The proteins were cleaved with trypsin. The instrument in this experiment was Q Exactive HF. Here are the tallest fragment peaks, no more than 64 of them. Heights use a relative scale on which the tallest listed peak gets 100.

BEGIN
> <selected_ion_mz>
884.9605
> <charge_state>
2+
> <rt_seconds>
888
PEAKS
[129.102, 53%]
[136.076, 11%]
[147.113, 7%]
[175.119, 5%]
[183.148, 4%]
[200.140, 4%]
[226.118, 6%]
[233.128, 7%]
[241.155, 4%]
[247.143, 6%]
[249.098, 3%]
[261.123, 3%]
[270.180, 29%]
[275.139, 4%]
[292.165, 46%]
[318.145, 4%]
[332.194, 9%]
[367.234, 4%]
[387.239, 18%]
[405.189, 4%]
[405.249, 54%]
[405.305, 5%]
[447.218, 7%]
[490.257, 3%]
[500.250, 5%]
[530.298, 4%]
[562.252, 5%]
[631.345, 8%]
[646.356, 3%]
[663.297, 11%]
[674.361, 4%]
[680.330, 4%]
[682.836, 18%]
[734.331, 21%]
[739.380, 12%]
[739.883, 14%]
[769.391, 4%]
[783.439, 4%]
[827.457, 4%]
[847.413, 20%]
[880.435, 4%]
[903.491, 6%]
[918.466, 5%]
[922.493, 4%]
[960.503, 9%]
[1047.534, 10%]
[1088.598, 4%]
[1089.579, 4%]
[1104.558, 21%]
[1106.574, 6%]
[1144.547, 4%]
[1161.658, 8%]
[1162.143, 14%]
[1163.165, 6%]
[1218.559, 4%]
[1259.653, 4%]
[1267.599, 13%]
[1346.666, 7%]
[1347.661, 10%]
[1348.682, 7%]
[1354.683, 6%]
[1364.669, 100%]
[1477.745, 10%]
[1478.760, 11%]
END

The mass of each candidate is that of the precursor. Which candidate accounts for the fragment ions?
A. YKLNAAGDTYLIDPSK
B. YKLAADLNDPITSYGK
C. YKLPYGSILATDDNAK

Candidate C. b and y ions that find a matching peak: 7 for A, 8 for B and 18 for C.

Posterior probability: 0.99
Assigned peaks: 129.102 -> y1-H2O | 136.076 -> Y immonium | 147.113 -> y1 | 200.140 -> y2-H2O | 233.128 -> internal PY-CO | 261.123 -> internal PY | 275.139 -> b2-NH3 | 292.165 -> b2 | 318.145 -> internal PYG | 332.194 -> y3 | 387.239 -> b3-H2O | 405.249 -> b3 | 447.218 -> y4 | 562.252 -> y5 | 631.345 -> internal PYGSIL | 663.297 -> y6 | 682.836 -> y13^2 | 734.331 -> y7 | 739.380 -> y14^2 | 739.883 -> y14^2 iso1 | 847.413 -> y8 | 922.493 -> b8 | 960.503 -> y9 | 1047.534 -> y10 | 1088.598 -> b10-H2O | 1089.579 -> b10-NH3 | 1104.558 -> y11 | 1267.599 -> y12 | 1346.666 -> y13-H2O | 1347.661 -> y13-NH3 | 1364.669 -> y13 | 1477.745 -> y14 | 1478.760 -> y14 iso1